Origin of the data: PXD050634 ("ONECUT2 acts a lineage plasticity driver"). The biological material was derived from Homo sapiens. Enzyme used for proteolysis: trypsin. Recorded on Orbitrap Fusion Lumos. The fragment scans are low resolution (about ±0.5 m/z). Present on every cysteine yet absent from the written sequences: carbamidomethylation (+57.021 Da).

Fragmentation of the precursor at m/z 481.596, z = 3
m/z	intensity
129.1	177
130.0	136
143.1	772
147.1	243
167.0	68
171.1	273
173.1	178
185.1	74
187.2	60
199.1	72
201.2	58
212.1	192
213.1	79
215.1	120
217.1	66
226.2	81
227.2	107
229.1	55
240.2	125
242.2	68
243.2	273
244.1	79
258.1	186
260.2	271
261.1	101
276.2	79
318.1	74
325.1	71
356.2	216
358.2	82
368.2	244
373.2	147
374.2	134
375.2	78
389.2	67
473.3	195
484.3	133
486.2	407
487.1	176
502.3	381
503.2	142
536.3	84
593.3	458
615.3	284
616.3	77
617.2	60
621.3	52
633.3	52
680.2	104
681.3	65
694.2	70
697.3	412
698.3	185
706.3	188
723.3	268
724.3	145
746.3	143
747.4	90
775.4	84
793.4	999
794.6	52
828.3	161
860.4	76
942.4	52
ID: KPEMPNMLEILK
Assignment confidence: 0.99
Modified residues: none; Molecular formula: C64H111N15O18S2; Theoretical neutral mass: 1441.7673 Da; Intensity explained: 40%; Cleavages seen: 9 of 11; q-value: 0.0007; Species: Homo sapiens; Neutral mass: 1441.766 Da; Residues whose order the peaks leave open: K1-P2, E3-M4
Matched peaks:
* 129.1 = y1-H2O
* 147.1 = y1
* 187.2 = y3^2
* 226.2 = b2
* 242.2 = y2-H2O
* 243.2 = y2-NH3
* 260.2 = y2
* 356.2 = y3-NH3
* 373.2 = y3
* 484.3 = y4-H2O
* 486.2 = b4
* 487.1 = b4 M+1
* 502.3 = y4
* 503.2 = y4 M+1
* 615.3 = y5
* 616.3 = y5 M+1
* 680.2 = b6-NH3
* 697.3 = b6
* 698.3 = b6 M+1
* 746.3 = y6
* 747.4 = y6 M+1
* 828.3 = b7
* 860.4 = y7